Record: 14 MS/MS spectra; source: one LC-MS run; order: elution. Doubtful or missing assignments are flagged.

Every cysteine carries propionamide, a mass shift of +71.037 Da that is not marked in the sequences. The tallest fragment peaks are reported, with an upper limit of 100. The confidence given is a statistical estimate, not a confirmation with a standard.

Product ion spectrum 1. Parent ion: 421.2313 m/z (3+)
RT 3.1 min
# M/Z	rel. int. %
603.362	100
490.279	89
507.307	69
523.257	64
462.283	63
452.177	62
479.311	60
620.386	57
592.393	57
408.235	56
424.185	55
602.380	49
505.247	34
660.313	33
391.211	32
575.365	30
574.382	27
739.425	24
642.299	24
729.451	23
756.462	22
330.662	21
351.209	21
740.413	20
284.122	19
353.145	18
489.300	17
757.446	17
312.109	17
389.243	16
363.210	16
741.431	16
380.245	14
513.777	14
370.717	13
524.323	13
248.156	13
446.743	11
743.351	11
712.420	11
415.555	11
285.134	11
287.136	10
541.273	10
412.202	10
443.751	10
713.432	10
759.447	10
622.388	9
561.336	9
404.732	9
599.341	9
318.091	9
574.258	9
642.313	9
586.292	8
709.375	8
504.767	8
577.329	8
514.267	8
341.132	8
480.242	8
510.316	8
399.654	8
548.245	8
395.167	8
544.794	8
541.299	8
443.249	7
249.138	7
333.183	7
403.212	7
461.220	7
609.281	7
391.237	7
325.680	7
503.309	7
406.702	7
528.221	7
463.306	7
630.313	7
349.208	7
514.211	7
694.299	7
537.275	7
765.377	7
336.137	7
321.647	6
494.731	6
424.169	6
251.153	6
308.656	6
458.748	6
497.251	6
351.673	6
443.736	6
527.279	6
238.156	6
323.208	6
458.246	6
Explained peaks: no ion series assigned
Proposed sequence: no reliable match

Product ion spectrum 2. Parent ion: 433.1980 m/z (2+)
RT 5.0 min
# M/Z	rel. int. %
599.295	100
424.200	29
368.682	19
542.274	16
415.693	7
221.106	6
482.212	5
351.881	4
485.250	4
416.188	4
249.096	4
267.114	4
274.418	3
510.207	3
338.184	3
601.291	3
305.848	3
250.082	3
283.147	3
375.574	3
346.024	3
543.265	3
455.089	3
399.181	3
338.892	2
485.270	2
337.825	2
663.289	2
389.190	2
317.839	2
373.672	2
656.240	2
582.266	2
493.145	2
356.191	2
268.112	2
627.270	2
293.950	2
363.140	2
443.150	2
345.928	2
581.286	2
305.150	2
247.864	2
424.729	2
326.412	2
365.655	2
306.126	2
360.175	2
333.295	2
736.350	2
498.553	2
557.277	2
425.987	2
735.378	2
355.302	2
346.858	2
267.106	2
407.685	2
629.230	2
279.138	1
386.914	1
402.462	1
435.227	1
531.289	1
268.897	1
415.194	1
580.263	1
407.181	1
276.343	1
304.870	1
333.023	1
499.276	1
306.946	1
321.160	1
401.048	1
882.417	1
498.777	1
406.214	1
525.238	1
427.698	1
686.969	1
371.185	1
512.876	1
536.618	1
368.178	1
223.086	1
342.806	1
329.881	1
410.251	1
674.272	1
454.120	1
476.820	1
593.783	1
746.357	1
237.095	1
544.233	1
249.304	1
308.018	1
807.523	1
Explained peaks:
| m/z | ion |
|---|---|
| 338.184 | y(2) +YR |
| 485.250 | y(3) +F |
| 542.274 | y(4) +G |
| 599.295 | y(5) +G |
| 736.350 | y(6) +H |
| 368.682 | y(6)^2+ |
| 267.106 | b(2) +EH |
| 321.160 | y(2)-NH3 |
| 525.238 | y(4)-NH3 |
| 582.266 | y(5)-NH3 |
| 249.096 | b(2)-H2O |
| 306.126 | b(3)-H2O |
| 363.140 | b(4)-H2O |
| 510.207 | b(5)-H2O |
| 424.200 | parent-H2O^2+ |
| 399.181 | internal HGGF |
Proposed sequence: EHGGFYR [near certain, 98%]
Explained intensity: 54%
Backbone bonds with an ion: 5 of 6
Organism: Homo sapiens
Termini: one end was not made by the enzyme

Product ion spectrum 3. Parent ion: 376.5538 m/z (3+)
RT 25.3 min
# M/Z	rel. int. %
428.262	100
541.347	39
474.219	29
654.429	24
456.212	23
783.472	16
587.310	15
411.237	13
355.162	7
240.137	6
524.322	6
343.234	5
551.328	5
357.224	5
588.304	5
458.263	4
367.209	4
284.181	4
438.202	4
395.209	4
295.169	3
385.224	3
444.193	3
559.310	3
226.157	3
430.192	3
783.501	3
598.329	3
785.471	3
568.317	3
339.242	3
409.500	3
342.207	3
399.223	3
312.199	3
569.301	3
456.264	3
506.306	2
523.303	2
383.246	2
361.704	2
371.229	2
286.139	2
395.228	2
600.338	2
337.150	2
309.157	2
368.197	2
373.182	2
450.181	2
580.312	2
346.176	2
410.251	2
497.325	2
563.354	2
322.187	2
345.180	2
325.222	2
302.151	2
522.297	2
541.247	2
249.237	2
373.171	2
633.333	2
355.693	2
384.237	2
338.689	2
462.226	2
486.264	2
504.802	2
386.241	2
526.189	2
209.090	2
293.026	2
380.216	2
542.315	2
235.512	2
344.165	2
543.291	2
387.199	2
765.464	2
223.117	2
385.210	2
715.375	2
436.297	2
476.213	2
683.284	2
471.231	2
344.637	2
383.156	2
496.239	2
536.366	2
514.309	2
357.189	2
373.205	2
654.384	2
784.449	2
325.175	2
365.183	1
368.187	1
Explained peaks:
| m/z | ion |
|---|---|
| 357.224 | y(3) +T[Dehydrated]VR |
| 428.262 | y(4) +A |
| 541.347 | y(5) +I |
| 654.429 | y(6) +L |
| 783.472 | y(7) +E |
| 345.180 | b(3) +TDK |
| 474.219 | b(4) +E |
| 587.310 | b(5) +L |
| 410.251 | y(4)-H2O |
| 411.237 | y(4)-NH3 |
| 524.322 | y(5)-NH3 |
| 765.464 | y(7)-H2O |
| 504.802 | y(9)-H2O^2+ |
| 456.212 | b(4)-H2O |
| 569.301 | b(5)-H2O |
| 559.310 | a(5) |
| 355.162 | internal DKE-H2O |
| 371.229 | internal KEL |
| 373.171 | internal DKE |
Proposed sequence: TDKELIAT[Dehydrated]VR [very likely, 85%]
Explained intensity: 61%
Backbone bonds with an ion: 5 of 9
Organism: Homo sapiens

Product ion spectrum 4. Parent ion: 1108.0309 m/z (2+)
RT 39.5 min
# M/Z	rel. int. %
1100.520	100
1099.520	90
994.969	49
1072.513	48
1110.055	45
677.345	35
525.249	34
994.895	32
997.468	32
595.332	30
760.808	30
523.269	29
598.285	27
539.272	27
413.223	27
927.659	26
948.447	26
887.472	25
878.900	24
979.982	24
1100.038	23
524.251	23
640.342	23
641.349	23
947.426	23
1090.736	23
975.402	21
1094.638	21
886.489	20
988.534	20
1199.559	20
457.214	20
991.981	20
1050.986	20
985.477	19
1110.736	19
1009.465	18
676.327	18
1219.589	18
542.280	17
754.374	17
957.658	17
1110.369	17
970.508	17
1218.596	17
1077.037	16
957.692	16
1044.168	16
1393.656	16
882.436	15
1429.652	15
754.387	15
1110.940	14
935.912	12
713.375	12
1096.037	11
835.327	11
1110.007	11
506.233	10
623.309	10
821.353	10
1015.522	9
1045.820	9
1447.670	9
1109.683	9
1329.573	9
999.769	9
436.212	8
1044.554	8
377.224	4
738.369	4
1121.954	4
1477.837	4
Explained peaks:
| m/z | ion |
|---|---|
| 539.272 | y(5) |
| 886.489 | y(8) +PLH |
| 1218.596 | y(11) +GCT |
| 979.982 | y(18)^2+ |
| 640.342 | b(7) |
| 754.387 | b(8) +N |
| 882.436 | b(9) +Q |
| 997.468 | b(10) +N[Deamidated] |
| 1329.573 | b(13) +GCT |
| 970.508 | y(9)-NH3 |
| 523.269 | b(6)-H2O |
| 524.251 | b(6)-NH3 |
| 623.309 | b(7)-NH3 |
| 947.426 | b(18)-NH3^2+ |
| 1099.520 | parent-NH3^2+ |
| 1219.589 | y(11) isotope |
Proposed sequence: GAQVNAVNQN[Deamidated]GCTPLHYAASK [toss-up, 60%]

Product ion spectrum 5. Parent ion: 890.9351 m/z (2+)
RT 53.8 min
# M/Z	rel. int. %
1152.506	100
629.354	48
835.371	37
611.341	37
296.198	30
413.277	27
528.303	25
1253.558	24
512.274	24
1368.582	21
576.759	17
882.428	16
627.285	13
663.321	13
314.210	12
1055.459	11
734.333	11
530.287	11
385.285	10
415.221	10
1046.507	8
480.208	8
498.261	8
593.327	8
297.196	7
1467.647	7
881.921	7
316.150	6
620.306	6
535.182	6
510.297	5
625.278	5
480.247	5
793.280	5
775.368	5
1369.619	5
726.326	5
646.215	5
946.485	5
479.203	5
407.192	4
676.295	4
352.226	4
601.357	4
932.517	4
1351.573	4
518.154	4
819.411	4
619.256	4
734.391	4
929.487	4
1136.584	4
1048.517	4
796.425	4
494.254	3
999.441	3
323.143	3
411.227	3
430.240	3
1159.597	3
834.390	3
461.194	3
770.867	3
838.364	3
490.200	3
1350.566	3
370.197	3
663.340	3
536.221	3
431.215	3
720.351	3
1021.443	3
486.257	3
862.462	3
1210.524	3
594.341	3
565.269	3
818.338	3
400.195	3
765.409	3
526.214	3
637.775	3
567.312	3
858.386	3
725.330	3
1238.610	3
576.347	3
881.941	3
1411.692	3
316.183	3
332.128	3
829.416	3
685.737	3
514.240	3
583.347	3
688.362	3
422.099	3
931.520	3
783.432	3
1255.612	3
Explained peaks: no ion series assigned
Proposed sequence: no reliable match

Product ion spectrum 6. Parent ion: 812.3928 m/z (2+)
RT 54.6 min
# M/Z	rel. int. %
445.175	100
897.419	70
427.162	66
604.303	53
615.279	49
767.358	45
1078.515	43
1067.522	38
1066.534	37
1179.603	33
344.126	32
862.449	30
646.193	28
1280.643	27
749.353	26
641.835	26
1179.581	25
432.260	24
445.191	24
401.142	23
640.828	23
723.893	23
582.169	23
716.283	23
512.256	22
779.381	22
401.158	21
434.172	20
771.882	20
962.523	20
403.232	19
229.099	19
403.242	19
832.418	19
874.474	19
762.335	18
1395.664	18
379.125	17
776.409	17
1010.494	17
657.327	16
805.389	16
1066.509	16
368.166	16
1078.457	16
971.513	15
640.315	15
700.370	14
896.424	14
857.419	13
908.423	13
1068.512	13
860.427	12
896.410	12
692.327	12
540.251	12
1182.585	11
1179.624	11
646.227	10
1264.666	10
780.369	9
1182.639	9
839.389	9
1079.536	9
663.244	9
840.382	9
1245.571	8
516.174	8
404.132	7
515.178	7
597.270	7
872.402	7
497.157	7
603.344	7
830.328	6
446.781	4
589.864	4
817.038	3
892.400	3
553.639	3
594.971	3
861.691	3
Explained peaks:
| m/z | ion |
|---|---|
| 432.260 | y(3) +KER |
| 604.303 | y(5) +GD |
| 767.358 | y(6) +Y |
| 896.410 | y(7) +E |
| 1066.509 | y(9) +GI |
| 1179.603 | y(10) +L |
| 1280.643 | y(11) +T |
| 640.828 | y(11)^2+ |
| 1395.664 | y(12) +D |
| 229.099 | b(2) +[Delta:H(2)C(2)]-AM |
| 344.126 | b(3) +D |
| 445.175 | b(4) +T |
| 615.279 | b(6) +LG |
| 857.419 | b(8) +IE |
| 749.353 | y(6)-H2O |
| 427.162 | b(4)-H2O |
| 540.251 | b(5)-H2O |
| 597.270 | b(6)-H2O |
| 839.389 | b(8)-H2O |
Proposed sequence: [Delta:H(2)C(2)]-AMDTLGIEYGDKER [likely, 80%]

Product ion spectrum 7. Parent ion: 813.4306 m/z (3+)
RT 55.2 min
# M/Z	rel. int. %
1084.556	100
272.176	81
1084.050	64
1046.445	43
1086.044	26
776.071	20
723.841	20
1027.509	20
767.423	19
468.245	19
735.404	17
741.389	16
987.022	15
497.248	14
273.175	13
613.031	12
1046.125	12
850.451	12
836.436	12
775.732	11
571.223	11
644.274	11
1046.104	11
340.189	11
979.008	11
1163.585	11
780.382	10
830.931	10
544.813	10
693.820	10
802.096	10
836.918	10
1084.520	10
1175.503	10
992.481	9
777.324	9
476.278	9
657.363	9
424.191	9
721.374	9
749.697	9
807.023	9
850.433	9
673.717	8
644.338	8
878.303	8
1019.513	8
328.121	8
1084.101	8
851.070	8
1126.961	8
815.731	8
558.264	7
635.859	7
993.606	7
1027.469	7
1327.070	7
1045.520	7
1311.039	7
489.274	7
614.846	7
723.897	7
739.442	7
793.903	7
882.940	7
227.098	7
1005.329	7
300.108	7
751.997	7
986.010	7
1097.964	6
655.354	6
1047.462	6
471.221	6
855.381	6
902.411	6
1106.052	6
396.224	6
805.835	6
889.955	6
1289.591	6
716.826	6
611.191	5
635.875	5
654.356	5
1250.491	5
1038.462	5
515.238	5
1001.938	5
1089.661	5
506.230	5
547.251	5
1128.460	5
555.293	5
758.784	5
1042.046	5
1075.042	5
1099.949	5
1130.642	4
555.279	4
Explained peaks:
| m/z | ion |
|---|---|
| 272.176 | y(2) +PR |
| 644.338 | y(6) |
| 741.389 | y(7) +P |
| 992.481 | y(9) +HN |
| 836.436 | y(15)^2+ |
| 986.010 | y(18)^2+ +SVL |
| 775.732 | y(21)^3+ +PEQ |
| 340.189 | b(3) +IPE |
| 468.245 | b(4) +Q |
| 555.279 | b(5) +S |
| 654.356 | b(6) +V |
| 767.423 | b(7) +L |
| 993.606 | b(9) +LL |
| 1130.642 | b(10) +H |
| 723.897 | b(13)^2+ +ACA |
| 1084.050 | b(20)^2+ |
| 1045.520 | y(10)-H2O |
| 1106.052 | y(20)-NH3^2+ |
| 1075.042 | b(20)-H2O^2+ |
| 739.442 | a(7) |
| 776.071 | y(21)^3+ isotope |
| 1084.556 | b(20)^2+ isotope |
Proposed sequence: IPEQSVLLLHACAHNPTGVDPR [near certain, 99%]
Explained intensity: 38%
Backbone bonds with an ion: 12 of 21
Organism: Homo sapiens

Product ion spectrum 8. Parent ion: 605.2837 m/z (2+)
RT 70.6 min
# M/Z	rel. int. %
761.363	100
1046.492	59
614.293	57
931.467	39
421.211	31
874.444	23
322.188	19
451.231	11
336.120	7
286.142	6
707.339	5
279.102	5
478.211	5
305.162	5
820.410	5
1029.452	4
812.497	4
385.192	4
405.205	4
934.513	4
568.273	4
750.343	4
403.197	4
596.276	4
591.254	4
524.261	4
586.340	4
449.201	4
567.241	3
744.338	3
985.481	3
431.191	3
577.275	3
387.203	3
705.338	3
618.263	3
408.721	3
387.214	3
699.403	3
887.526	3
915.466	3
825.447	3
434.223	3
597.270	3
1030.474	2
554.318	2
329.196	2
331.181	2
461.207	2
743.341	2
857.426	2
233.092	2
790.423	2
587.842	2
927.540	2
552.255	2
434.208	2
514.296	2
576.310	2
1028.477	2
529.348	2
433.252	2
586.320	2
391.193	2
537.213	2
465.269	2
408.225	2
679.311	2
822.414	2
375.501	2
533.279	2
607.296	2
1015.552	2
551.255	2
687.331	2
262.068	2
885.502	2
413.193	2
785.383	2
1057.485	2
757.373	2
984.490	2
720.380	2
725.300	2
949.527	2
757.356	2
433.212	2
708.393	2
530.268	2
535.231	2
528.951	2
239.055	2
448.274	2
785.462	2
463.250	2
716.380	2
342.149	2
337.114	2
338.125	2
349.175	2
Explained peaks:
| m/z | ion |
|---|---|
| 322.188 | y(2) +FR |
| 451.231 | y(3) +E |
| 614.293 | y(4) +Y |
| 761.363 | y(5) +F |
| 874.444 | y(6) +I |
| 931.467 | y(7) +G |
| 1046.492 | y(8) +D |
| 279.102 | b(2) +YD |
| 336.120 | b(3) +G |
| 449.201 | b(4) +I |
| 596.276 | b(5) +F |
| 305.162 | y(2)-NH3 |
| 434.208 | y(3)-NH3 |
| 597.270 | y(4)-NH3 |
| 744.338 | y(5)-NH3 |
| 857.426 | y(6)-NH3 |
| 1028.477 | y(8)-H2O |
| 431.191 | b(4)-H2O |
| 421.211 | a(4) |
| 286.142 | internal DGI |
| 433.212 | internal DGIF |
Proposed sequence: YDGIFYEFR [near certain, 99%]
Explained intensity: 66%
Backbone bonds with an ion: 7 of 8
Organism: Homo sapiens
Termini: one end was not made by the enzyme

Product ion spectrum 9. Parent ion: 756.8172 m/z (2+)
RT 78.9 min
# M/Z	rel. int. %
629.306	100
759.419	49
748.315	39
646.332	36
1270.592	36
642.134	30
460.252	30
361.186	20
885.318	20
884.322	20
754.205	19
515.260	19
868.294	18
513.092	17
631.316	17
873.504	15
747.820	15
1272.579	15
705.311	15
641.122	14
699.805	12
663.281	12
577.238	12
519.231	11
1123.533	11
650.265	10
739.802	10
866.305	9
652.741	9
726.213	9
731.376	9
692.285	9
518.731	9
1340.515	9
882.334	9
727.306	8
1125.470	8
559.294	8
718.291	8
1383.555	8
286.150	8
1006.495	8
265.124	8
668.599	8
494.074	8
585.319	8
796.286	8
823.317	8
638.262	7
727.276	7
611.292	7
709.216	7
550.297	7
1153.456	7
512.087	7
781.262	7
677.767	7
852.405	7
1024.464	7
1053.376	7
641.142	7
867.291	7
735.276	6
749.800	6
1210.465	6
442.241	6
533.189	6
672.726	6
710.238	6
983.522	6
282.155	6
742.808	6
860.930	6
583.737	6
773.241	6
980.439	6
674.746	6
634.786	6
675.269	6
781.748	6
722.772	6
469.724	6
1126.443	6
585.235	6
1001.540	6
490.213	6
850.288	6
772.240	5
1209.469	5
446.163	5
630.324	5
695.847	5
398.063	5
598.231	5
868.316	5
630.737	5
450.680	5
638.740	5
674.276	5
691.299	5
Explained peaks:
| m/z | ion |
|---|---|
| 361.186 | y(3) +GER |
| 460.252 | y(4) +V |
| 646.332 | y(5) +W |
| 759.419 | y(6) +L |
| 1001.540 | y(8) +EI |
| 512.087 | b(4) |
| 641.122 | b(5) +E |
| 754.205 | b(6) +I |
| 867.291 | b(7) +L |
| 1053.376 | b(8) +W |
| 1209.469 | b(10) +VG |
| 286.150 | y(2)-H2O |
| 442.241 | y(4)-H2O |
| 629.306 | y(5)-NH3 |
| 983.522 | y(8)-H2O |
| 494.074 | b(4)-H2O |
| 726.213 | a(6) |
| 747.820 | parent-H2O^2+ |
| 1210.465 | b(10) isotope |
Proposed sequence: DVEDEILWVGER + an iron(III) ion in place of three protons (+52.911 Da) (site open) [very likely, 90%]
Organism: Homo sapiens

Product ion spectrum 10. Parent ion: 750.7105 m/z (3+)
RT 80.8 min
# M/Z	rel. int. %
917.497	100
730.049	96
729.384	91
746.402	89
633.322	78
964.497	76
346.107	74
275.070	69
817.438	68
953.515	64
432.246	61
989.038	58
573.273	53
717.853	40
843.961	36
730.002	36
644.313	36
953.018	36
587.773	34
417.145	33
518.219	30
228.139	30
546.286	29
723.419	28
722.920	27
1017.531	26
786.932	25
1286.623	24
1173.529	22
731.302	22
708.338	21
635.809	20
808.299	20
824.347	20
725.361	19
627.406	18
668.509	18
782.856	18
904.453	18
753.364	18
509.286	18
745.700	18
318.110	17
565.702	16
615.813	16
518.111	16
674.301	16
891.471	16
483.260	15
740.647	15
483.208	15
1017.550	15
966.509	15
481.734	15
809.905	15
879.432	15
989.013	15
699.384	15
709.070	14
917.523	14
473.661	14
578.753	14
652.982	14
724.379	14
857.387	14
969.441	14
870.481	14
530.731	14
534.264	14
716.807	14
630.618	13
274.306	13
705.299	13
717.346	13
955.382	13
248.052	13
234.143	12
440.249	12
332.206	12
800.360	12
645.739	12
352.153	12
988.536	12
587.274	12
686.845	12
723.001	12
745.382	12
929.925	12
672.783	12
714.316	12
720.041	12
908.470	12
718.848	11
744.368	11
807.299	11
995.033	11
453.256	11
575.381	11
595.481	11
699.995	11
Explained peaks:
| m/z | ion |
|---|---|
| 234.143 | y(2) +SK |
| 432.246 | y(4) +PT |
| 546.286 | y(5) +N |
| 633.322 | y(6) +S |
| 746.402 | y(7) +L |
| 817.438 | y(8) +A |
| 964.497 | y(9) +F |
| 786.932 | y(14)^2+ |
| 843.961 | y(15)^2+ +N |
| 917.497 | y(16)^2+ +F |
| 953.018 | y(17)^2+ +A |
| 988.536 | y(18)^2+ +A |
| 275.070 | b(2) +[Formyl]-DM |
| 346.107 | b(3) +A |
| 417.145 | b(4) +A |
| 807.299 | b(7) +FNE |
| 530.731 | b(9)^2+ +RP |
| 1173.529 | b(10) +I |
| 587.274 | b(10)^2+ |
| 1286.623 | b(11) +I |
| 717.346 | b(12)^2+ +F |
| 729.384 | y(7)-NH3 |
| 578.753 | b(10)-NH3^2+ |
| 708.338 | b(12)-H2O^2+ |
| 744.368 | b(13)-NH3^2+ |
| 318.110 | a(3) |
| 953.515 | y(17)^2+ isotope |
Proposed sequence: [Formyl]-DMAAFNERPIIFALSNPTSK [very likely, 85%]
Explained intensity: 45%
Backbone bonds with an ion: 15 of 19
Organism: Homo sapiens

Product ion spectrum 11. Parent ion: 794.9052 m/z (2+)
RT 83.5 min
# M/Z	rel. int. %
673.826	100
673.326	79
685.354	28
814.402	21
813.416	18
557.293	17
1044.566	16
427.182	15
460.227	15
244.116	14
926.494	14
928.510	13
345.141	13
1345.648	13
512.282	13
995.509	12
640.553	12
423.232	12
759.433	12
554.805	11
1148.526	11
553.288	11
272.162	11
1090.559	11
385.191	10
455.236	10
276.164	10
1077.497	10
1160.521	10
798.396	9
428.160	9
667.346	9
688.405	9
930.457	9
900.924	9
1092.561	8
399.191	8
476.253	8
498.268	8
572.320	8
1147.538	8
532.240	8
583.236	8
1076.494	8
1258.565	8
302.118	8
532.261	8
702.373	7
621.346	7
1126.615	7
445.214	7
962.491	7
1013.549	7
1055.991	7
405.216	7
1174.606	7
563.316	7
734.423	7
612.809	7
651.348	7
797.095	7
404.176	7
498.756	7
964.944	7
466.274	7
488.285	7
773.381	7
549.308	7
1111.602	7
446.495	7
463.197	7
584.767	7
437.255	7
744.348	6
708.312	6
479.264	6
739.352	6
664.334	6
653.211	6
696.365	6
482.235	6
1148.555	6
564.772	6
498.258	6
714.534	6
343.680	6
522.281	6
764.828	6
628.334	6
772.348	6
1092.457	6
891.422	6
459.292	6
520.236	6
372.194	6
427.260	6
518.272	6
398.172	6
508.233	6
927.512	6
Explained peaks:
| m/z | ion |
|---|---|
| 463.197 | y(4) |
| 345.141 | b(3) +QTD |
| 557.293 | b(5) +VL |
| 685.354 | b(6) +Q |
| 813.416 | b(7) +Q |
| 926.494 | b(8) +L |
| 1126.615 | b(10) +SI |
| 427.182 | b(4)-NH3 |
| 667.346 | b(6)-H2O |
| 995.509 | b(9)-H2O |
Proposed sequence: QTDVLQQLSIQMAN [likely, 75%]

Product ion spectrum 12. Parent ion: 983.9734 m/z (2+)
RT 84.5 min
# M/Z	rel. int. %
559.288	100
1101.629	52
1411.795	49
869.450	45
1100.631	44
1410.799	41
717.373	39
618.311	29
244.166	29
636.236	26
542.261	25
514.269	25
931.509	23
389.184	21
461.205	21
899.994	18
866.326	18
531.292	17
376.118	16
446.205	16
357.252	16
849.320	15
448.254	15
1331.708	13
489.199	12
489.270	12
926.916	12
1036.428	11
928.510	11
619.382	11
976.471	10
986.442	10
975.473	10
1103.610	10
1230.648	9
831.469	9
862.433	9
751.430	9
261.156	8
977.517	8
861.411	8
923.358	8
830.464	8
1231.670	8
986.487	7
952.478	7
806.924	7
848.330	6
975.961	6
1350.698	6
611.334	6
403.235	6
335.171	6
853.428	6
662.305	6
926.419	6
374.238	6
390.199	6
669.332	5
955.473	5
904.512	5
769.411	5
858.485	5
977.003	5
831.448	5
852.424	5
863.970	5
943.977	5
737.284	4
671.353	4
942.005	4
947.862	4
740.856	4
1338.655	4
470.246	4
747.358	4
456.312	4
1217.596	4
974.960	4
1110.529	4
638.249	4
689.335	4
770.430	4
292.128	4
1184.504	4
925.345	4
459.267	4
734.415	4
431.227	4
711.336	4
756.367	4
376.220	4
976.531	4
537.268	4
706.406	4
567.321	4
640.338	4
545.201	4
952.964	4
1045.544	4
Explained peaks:
| m/z | ion |
|---|---|
| 261.156 | y(2) +NK |
| 374.238 | y(3) +I |
| 489.270 | y(4) +D |
| 618.311 | y(5) +E |
| 717.373 | y(6) +V |
| 830.464 | y(7) +I |
| 931.509 | y(8) +T |
| 1101.629 | y(10) +GI |
| 1230.648 | y(11) +E |
| 1331.708 | y(12) +T |
| 376.118 | b(3) +[Formyl]-MTD |
| 489.199 | b(4) +I |
| 636.236 | b(5) +M[Oxidation] |
| 737.284 | b(6) +T |
| 866.326 | b(7) +E |
| 923.358 | b(8) +G |
| 1036.428 | b(9) +I |
| 848.330 | b(7)-H2O |
| 461.205 | a(4) |
| 974.960 | parent-H2O^2+ |
| 975.473 | parent-NH3^2+ |
Proposed sequence: [Formyl]-MTDIM[Oxidation]TEGITIVEDINK [very likely, 90%]
Explained intensity: 29%
Backbone bonds with an ion: 13 of 16
Organism: Homo sapiens

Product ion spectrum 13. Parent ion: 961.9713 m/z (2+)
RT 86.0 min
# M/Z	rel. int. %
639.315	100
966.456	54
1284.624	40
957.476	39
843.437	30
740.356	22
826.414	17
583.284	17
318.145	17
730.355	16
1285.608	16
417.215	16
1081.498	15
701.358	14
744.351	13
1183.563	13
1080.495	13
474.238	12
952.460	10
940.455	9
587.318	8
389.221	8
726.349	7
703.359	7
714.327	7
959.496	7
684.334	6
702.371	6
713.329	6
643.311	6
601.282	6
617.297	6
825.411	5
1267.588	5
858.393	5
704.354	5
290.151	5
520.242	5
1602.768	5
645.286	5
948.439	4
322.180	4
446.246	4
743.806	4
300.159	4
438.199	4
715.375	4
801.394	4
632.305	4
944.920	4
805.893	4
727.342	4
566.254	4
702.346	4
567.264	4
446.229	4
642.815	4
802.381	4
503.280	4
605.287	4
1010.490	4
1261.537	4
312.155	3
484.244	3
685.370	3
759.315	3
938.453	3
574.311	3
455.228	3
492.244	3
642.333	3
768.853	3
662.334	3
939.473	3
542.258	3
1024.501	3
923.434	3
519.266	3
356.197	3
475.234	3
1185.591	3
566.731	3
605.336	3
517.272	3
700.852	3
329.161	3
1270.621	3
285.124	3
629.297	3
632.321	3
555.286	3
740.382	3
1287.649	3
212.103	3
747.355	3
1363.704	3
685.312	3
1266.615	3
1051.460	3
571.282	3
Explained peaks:
| m/z | ion |
|---|---|
| 322.180 | y(3) +VGF |
| 542.258 | y(5) +GY |
| 639.315 | y(6) +P |
| 740.356 | y(7) +T |
| 966.456 | y(9) +PE |
| 1080.495 | y(10) +N |
| 455.228 | b(4) |
| 583.284 | b(5) +Q |
| 730.355 | b(6) +F |
| 843.437 | b(7) +I |
| 957.476 | b(8) +N |
| 1183.563 | b(10) +PE |
| 1284.624 | b(11) +T |
| 948.439 | y(9)-H2O |
| 438.199 | b(4)-NH3 |
| 566.254 | b(5)-NH3 |
| 713.329 | b(6)-NH3 |
| 825.411 | b(7)-H2O |
| 826.414 | b(7)-NH3 |
| 939.473 | b(8)-H2O |
| 940.455 | b(8)-NH3 |
| 1266.615 | b(11)-H2O |
| 1267.588 | b(11)-NH3 |
| 555.286 | a(5) |
| 212.103 | internal NP |
| 318.145 | internal PGY |
| 389.221 | internal QFI |
| 417.215 | internal PGYV |
| 474.238 | internal PTQF |
| 587.318 | internal PTQFI |
| 645.286 | internal PETPGY |
| 701.358 | internal PTQFIN |
| 1081.498 | y(10) isotope |
Proposed sequence: QQPTQFINPETPGYVGF [near certain, 99%]
Explained intensity: 64%
Backbone bonds with an ion: 9 of 16
Organism: Homo sapiens
Termini: one end was not made by the enzyme

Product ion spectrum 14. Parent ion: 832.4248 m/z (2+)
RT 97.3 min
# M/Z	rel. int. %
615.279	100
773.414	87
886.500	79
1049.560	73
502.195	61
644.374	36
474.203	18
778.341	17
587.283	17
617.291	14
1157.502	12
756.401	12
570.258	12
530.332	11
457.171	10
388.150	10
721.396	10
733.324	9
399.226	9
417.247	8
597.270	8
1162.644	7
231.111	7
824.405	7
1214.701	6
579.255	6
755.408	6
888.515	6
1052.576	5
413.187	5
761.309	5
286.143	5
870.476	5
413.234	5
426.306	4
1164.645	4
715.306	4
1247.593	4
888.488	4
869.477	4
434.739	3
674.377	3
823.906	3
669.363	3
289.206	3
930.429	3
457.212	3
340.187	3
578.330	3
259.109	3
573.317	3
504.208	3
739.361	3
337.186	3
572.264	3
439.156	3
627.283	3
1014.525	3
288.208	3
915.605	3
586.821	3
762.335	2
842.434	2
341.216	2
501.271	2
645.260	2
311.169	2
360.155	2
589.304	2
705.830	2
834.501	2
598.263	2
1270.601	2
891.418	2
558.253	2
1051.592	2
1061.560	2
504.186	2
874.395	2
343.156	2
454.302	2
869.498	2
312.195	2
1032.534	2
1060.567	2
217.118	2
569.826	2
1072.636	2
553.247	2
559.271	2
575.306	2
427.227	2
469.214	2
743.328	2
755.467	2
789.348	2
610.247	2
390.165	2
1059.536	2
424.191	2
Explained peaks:
| m/z | ion |
|---|---|
| 288.208 | y(2) +LR |
| 417.247 | y(3) +E |
| 530.332 | y(4) +L |
| 644.374 | y(5) +N |
| 773.414 | y(6) +E |
| 886.500 | y(7) +I |
| 1049.560 | y(8) +Y |
| 1162.644 | y(9) +L |
| 259.109 | b(2) +[Glu->pyro-Glu]-EF |
| 388.150 | b(3) +E |
| 502.195 | b(4) +N |
| 615.279 | b(5) +L |
| 778.341 | b(6) +Y |
| 891.418 | b(7) +I |
| 1247.593 | b(10) +ENL |
| 755.408 | y(6)-H2O |
| 756.401 | y(6)-NH3 |
| 869.477 | y(7)-NH3 |
| 1032.534 | y(8)-NH3 |
| 573.317 | y(9)-NH3^2+ |
| 597.270 | b(5)-H2O |
| 761.309 | b(6)-NH3 |
| 874.395 | b(7)-NH3 |
| 231.111 | a(2) |
| 360.155 | a(3) |
| 587.283 | a(5) |
| 823.906 | parent-NH3^2+ |
Proposed sequence: [Glu->pyro-Glu]-EFENLYIENLELR [likely, 75%]

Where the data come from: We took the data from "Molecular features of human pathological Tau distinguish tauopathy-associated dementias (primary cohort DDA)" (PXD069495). The sample is from Homo sapiens. Experimental condition: material: cerebral cortex; clinical group: chronic traumatic encephalopathy; extract: sarkosyl-insoluble fraction. The digesting enzyme was trypsin. Which instrument? timsTOF Pro.